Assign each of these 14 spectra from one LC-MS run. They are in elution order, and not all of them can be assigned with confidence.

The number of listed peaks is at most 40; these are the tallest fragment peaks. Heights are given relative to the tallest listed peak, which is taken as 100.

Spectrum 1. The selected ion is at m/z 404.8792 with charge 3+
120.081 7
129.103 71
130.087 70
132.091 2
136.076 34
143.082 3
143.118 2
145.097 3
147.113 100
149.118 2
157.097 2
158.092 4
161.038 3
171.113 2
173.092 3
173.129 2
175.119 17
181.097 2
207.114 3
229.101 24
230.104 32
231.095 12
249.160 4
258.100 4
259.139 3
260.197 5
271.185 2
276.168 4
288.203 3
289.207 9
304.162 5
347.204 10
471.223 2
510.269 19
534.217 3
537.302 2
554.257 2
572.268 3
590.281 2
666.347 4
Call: none found
Measured neutral mass: 1211.616 Da

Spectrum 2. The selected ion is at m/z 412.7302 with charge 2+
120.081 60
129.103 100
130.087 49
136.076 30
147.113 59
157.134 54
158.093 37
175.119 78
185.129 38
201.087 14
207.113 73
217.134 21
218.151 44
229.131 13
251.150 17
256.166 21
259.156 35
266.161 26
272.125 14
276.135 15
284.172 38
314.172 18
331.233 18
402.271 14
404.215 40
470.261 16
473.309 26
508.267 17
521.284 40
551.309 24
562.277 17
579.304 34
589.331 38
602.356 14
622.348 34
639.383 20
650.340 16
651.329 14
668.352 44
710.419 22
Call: RFFGAAR, 90%
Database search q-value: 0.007 | Measured neutral mass: 823.446 Da
Peak assignments:
- y(1), 175.119
- y(5), 521.284
- y(6), 668.352
- b(4), 508.267
- b(5), 579.304
- b(6), 650.340
- y(1)-NH3, 158.093
- y(2)-NH3, 229.131
- y(6)-NH3, 651.329
- b(5)-NH3, 562.277
- a(5), 551.309
- a(6), 622.348
- precursor-NH3^2, 404.215
- internal FGA, 276.135
- immonium F, 120.081

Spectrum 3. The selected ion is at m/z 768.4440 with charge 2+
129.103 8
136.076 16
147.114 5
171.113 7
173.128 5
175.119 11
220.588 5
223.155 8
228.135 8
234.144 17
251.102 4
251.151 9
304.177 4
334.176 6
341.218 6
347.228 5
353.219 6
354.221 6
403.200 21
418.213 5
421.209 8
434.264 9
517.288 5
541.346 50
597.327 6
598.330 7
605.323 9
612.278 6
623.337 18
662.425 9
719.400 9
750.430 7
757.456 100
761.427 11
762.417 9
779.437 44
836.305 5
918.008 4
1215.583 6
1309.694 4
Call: unassigned
Measured neutral mass: 1534.873 Da

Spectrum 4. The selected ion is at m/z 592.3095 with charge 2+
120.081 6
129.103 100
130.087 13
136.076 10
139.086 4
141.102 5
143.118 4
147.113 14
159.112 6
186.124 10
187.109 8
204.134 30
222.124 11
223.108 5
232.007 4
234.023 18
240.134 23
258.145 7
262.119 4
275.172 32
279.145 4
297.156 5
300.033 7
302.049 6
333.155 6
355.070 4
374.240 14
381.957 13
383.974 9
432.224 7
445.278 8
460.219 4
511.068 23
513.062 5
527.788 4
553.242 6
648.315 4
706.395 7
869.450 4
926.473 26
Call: EKGYNFAVAGK, 99%
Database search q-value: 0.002 | Measured neutral mass: 1182.604 Da
Peak assignments:
- y(1), 147.113
- y(2), 204.134
- y(3), 275.172
- y(4), 374.240
- y(5), 445.278
- y(7), 706.395
- y(8), 869.450
- y(9), 926.473
- y(10)^2, 527.788
- b(2), 258.145
- y(1)-H2O, 129.103
- y(1)-NH3, 130.087
- y(2)-H2O, 186.124
- y(2)-NH3, 187.109
- b(2)-H2O, 240.134
- b(3)-H2O, 297.156
- b(4)-H2O, 460.219
- internal NF, 262.119
- internal NFA, 333.155
- internal NFAV, 432.224
- immonium F, 120.081
- immonium Y, 136.076

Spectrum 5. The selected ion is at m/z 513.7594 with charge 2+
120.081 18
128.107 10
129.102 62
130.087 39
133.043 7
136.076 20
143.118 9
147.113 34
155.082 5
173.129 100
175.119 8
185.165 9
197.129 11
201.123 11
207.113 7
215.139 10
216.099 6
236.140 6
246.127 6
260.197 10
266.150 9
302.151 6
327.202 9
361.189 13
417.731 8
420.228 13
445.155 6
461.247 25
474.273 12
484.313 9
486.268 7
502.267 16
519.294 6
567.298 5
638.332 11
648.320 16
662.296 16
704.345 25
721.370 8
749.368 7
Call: unknown
Measured neutral mass: 1025.504 Da

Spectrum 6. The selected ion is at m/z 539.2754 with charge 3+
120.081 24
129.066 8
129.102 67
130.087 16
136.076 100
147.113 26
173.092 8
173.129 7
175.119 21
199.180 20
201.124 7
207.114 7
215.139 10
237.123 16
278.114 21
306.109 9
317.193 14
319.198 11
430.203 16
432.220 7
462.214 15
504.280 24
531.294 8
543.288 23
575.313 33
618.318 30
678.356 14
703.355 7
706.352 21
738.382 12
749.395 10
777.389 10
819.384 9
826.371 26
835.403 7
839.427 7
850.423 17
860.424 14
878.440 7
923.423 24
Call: SRGELYATYAGQTAK, 99%
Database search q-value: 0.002 | Measured neutral mass: 1614.804 Da
Peak assignments:
- y(1), 147.113
- y(3), 319.198
- y(5), 504.280
- y(6), 575.313
- y(7), 738.382
- y(8), 839.427
- b(4), 430.203
- b(5), 543.288
- b(6), 706.352
- b(7), 777.389
- b(8), 878.440
- y(1)-H2O, 129.102
- y(1)-NH3, 130.087
- y(2)-NH3, 201.124
- b(8)-H2O, 860.424
- a(6), 678.356
- a(7), 749.395
- internal AG, 129.066
- internal AT, 173.092
- immonium Y, 136.076

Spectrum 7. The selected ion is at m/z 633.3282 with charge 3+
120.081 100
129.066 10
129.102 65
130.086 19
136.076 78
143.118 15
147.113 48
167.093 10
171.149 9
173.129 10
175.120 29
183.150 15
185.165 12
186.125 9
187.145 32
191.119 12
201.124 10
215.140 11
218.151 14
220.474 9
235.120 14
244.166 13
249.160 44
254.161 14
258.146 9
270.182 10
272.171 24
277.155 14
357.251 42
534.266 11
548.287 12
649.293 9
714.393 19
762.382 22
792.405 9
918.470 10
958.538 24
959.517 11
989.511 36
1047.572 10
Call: unassigned
Measured neutral mass: 1896.963 Da

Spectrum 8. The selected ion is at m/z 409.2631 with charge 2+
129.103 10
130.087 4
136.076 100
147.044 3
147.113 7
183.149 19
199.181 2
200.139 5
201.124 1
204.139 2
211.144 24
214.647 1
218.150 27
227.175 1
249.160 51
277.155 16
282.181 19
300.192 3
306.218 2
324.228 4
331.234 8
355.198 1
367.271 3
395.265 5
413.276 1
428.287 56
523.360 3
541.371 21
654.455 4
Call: no confident match
Measured neutral mass: 816.512 Da

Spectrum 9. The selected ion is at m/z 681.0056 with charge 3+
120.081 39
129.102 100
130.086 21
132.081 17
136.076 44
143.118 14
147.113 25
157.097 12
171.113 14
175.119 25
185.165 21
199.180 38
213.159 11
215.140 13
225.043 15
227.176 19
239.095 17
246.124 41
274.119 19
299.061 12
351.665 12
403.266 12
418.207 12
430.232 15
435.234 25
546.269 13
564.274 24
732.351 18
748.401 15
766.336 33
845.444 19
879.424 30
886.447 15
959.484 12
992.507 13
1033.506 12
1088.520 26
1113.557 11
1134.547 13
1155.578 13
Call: SKEYGHAIYLISDEPYR, 98%
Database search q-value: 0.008 | Measured neutral mass: 2039.995 Da
Peak assignments:
- y(1), 175.119
- y(3), 435.234
- y(4), 564.274
- y(6), 766.336
- y(7), 879.424
- y(8), 992.507
- y(9), 1155.578
- b(6)^2, 351.665
- b(8), 886.447
- y(3)-NH3, 418.207
- y(4)-H2O, 546.269
- immonium Y, 136.076

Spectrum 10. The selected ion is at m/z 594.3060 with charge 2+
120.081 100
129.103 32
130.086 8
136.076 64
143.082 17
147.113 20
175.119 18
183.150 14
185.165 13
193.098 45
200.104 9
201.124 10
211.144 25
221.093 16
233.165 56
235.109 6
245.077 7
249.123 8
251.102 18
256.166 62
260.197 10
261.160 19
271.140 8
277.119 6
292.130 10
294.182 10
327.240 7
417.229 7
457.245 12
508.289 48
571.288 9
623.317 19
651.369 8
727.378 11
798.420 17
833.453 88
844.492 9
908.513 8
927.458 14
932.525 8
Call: LFEAGVNYFK, 95%
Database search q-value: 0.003 | Measured neutral mass: 1186.597 Da
Peak assignments:
- y(1), 147.113
- y(2), 294.182
- y(3), 457.245
- y(4), 571.288
- y(6), 727.378
- y(7), 798.420
- y(8), 927.458
- b(2), 261.160
- y(1)-H2O, 129.103
- y(1)-NH3, 130.086
- a(2), 233.165
- internal GVN, 271.140
- immonium F, 120.081
- immonium Y, 136.076

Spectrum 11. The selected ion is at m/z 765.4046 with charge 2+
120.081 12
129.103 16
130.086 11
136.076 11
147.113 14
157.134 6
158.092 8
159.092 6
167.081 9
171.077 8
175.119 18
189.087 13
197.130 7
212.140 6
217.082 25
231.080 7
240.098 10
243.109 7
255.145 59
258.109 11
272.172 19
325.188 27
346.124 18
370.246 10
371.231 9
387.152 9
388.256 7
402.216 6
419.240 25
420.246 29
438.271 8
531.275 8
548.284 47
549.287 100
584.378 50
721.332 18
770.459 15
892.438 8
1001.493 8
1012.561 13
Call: STSELNQWPVQLK, 98%
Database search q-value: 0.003 | Measured neutral mass: 1528.795 Da
Peak assignments:
- y(1), 147.113
- y(3), 388.256
- y(5), 584.378
- y(6), 770.459
- y(8), 1012.561
- b(2), 189.087
- y(1)-H2O, 129.103
- y(1)-NH3, 130.086
- y(3)-H2O, 370.246
- y(3)-NH3, 371.231
- b(2)-H2O, 171.077
- b(3)-H2O, 258.109
- b(4)-H2O, 387.152
- internal PVQ, 325.188
- internal PVQL, 438.271
- immonium W, 159.092

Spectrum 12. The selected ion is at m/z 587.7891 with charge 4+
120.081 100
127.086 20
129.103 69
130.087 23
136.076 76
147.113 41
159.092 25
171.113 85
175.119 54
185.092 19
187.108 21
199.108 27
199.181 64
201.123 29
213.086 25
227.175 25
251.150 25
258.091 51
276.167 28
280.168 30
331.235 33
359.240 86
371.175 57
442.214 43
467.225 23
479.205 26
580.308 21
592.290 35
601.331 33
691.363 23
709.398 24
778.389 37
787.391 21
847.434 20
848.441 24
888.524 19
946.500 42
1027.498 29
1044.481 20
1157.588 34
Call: TPPDDSTGVAHILEHSVLC[Carbamidomethyl]GSR, 90%
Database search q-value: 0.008 | Measured neutral mass: 2347.127 Da
Peak assignments:
- y(1), 175.119
- y(4), 479.205
- y(5), 592.290
- y(6), 691.363
- y(7), 778.389
- y(9), 1044.481
- y(10), 1157.588
- b(2), 199.108
- a(2), 171.113
- internal LEHS, 467.225

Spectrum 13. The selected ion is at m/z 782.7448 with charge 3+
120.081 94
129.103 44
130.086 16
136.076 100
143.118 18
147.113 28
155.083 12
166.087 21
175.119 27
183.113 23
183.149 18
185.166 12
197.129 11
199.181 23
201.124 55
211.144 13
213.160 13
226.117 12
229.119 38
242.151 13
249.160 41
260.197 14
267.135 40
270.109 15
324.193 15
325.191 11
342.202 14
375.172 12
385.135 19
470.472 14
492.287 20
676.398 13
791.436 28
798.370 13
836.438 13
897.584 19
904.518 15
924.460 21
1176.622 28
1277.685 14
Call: EVIVTDPMLATGGSAIDAITMLK, 90%
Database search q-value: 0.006 | Measured neutral mass: 2345.213 Da
Peak assignments:
- y(1), 147.113
- y(2), 260.197
- y(4), 492.287
- y(6), 676.398
- y(7), 791.436
- y(8), 904.518
- y(12), 1176.622
- y(13), 1277.685
- b(2), 229.119
- b(3), 342.202
- y(1)-H2O, 129.103
- y(1)-NH3, 130.086
- y(17)-H2O^2, 836.438
- b(3)-H2O, 324.193
- a(2), 201.124

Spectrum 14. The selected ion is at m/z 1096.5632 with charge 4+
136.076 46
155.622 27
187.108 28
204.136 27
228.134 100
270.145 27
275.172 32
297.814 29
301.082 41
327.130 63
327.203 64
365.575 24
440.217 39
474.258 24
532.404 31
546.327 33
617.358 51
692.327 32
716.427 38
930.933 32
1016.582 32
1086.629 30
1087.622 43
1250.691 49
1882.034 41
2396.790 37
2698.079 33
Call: none found
Measured neutral mass: 4382.224 Da

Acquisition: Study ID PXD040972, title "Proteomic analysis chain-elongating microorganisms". A chain-elongating enrichment culture dominated by Clostridium kluyveri was grown in batch bioreactors with ethanol as the only substrate (or with added acetate or butyrate) to test whether the catabolic stoichiometry shifts, for example to direct ethanol-to-hexanoate conversion. Whole-cell shotgun proteomics compared biomass from the inoculum with samples taken at the start of later metabolic phases of the ethanol-only batch, each injected in technical replicate. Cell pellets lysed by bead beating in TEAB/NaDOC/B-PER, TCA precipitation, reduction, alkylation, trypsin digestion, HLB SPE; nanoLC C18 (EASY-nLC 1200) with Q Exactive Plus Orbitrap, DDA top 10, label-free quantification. Conditions of this sample: organism: Clostridium kluyveri-dominated enrichment culture; material: cell pellet; medium: mineral medium. Digestion was done with trypsin. Precursors were fragmented using HCD.